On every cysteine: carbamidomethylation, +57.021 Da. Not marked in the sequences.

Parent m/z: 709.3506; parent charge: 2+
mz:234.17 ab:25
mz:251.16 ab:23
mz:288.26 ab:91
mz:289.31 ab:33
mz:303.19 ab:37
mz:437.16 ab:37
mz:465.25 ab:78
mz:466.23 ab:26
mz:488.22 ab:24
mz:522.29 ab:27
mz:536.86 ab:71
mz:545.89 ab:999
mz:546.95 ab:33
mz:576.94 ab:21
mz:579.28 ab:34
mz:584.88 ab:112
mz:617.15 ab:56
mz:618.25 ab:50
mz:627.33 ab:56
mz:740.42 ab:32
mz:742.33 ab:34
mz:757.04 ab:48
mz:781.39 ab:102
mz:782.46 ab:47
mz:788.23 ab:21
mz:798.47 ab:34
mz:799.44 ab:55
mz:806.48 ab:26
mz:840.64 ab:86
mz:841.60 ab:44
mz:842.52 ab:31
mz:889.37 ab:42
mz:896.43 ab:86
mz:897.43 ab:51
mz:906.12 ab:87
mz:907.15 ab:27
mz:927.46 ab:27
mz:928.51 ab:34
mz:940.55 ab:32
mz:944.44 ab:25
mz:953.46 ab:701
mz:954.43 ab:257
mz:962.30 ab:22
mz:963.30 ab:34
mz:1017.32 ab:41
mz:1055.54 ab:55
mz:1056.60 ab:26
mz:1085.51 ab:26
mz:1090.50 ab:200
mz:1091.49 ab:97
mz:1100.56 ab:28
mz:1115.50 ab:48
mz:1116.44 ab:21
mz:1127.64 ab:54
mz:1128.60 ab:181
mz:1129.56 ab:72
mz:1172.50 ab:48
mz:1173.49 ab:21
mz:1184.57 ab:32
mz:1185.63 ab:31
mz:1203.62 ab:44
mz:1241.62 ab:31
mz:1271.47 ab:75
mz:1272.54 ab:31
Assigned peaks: 303.19 y3, 579.28 y5, 781.39 y7, 896.43 y8, 953.46 y9, 1090.50 y10, 545.89 y10++, 1203.62 y11, 465.25 b4, 522.29 b5, 1115.50 b10, 1172.50 b11, 437.16 a4, 466.23 b4 13C, 782.46 y7 13C, 897.43 y8 13C, 954.43 y9 13C, 1091.49 y10 13C, 1116.44 b10 13C, 1173.49 b11 13C
Peptide candidates:
1) DVIHGDTTFEGVK, 99%
PTMs: none; Molecular formula: C62H96N16O22; Monoisotopic mass: 1416.6885 Da; Precursor error: -1.3 ppm; Share of listed intensity explained: 59%; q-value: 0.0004; Source protein: tRNA modification GTPase MnmE (mnmE, Q6MGL5)

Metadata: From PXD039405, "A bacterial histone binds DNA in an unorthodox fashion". Sample conditions: organism: Bdellovibrio bacteriovorus; material: cells; extract: sucrose gradient top fraction (soluble cytosolic proteins); method: LTQ Orbitrap Velos, CID, 120 min stepped gradient. Protease used: trypsin. The spectra were recorded with CID fragmentation. Fragment tolerance: 0.5 m/z.